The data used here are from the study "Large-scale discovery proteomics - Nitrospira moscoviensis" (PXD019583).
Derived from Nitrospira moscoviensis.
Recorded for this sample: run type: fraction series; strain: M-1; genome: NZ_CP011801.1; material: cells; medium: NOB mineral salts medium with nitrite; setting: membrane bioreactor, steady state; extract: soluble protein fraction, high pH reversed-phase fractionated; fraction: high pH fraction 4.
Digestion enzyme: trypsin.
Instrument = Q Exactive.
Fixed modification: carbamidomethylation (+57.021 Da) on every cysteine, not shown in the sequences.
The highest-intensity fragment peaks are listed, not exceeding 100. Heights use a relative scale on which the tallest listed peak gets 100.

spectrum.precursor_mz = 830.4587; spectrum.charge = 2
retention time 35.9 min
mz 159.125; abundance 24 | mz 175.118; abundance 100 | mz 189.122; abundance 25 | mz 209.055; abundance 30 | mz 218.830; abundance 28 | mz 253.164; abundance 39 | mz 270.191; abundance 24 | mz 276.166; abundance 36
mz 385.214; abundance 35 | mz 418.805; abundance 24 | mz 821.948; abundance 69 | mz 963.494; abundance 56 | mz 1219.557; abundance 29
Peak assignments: y1 175.118, b2-NH3 253.164, b2 270.191, b3 385.214, prec-NH3^2+ 821.948, y8 963.494
Candidates, best first:
- LRDALKPQGYTLER (highly likely, 90%)
Modifications: none | Precursor error: -4.5 ppm | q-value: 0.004 | Taxon: Nitrospira moscoviensis | Neutral mass: 1658.903 Da | Order not fixed by the main ion series: L1-R2, A4-K6, P7-E13